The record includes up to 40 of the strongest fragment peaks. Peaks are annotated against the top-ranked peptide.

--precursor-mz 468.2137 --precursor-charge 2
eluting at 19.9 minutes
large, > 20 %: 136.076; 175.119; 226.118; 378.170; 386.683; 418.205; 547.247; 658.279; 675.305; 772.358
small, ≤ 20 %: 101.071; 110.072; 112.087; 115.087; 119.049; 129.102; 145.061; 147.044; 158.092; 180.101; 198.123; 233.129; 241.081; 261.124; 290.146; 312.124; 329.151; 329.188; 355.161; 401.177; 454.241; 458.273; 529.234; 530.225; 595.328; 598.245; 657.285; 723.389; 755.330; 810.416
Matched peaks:
y1 +R: 175.119
y2 +D: 290.146
y3 +Q: 418.205
y4 +E: 547.247
y5 +Q: 675.305
y6 +P: 772.358
y6 2+: 386.683
b2 +YP: 261.124
y1-NH3: 158.092
y3-NH3: 401.177
y4-H2O: 529.234
y4-NH3: 530.225
y5-NH3: 658.279
y5-H2O 2+: 329.151
y6-NH3: 755.330
y6-NH3 2+: 378.170
a2: 233.129
int. PQ-CO: 198.123
int. PQ: 226.118
int. PQE: 355.161
int. PQEQD: 598.245
immonium Q: 101.071
immonium R-NH3: 112.087
immonium Y: 136.076
Call: YPQEQDR
Assignment confidence: confident, 99%
Runners-up: none close
PTMs: none
Monoisotopic mass: 934.4145 Da
Precursor error: -1.7 ppm
Share of listed intensity explained: 87%
Source protein: Sugar transporter SWEET1 (SLC50A1, Q9BRV3)
Position in protein: 208-214
Residues whose order the peaks leave open: none

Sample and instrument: Biological source: Homo sapiens. Digestion protease: trypsin. Data were collected with HCD fragmentation on Q Exactive Plus.